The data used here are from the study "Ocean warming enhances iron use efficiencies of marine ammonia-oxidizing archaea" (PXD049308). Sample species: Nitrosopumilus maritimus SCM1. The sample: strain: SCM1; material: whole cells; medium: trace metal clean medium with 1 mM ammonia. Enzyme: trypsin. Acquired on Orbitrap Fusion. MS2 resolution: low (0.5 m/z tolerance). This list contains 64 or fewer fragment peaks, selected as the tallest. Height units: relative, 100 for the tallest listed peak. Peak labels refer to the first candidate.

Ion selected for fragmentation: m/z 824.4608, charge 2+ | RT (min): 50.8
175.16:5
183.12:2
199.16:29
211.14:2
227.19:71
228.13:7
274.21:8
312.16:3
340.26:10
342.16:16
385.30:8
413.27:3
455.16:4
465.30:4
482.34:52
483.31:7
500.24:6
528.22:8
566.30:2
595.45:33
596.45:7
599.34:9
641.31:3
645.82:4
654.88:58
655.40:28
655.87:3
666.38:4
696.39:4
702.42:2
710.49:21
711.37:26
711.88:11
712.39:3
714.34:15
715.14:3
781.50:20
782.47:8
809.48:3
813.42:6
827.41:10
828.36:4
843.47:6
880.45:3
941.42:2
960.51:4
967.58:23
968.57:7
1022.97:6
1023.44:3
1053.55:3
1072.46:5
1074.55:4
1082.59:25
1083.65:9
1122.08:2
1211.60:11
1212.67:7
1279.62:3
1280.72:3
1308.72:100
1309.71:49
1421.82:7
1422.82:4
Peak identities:
y_1 175.16
a_2 199.16
b_2 227.19
b_3 340.26
y_3 385.30
y_4-NH3 465.30
y_4 482.34
y_4 isotope 483.31
b_5 566.30
y_5 595.45
y_5 isotope 596.45
y_11++ 654.88
y_12-H2O++ 702.42
y_6 710.49
y_12++ 711.37
y_7 781.50
y_7 isotope 782.47
y_8 967.58
y_8 isotope 968.57
b_9 1053.55
y_9 1082.59
y_9 isotope 1083.65
y_10 1211.60
y_10 isotope 1212.67
y_11 1308.72
y_11 isotope 1309.71
y_12 1421.82
y_12 isotope 1422.82
Top hit: LLLPEDWADLPPLR - 99%
Mods: none; Molecular formula: C78H122N18O21; Calculated monoisotopic mass: 1646.9032 Da; Precursor mass error: +2.3 ppm; Cleavages seen: 11 of 13; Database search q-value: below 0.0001; Source protein: NADH dehydrogenase (Ubiquinone) 30 kDa subunit (Nmar_0278, A9A346); Organism: Nitrosopumilus maritimus; Precursor neutral mass: 1646.907 Da; Residues the ladder does not order: P12-L13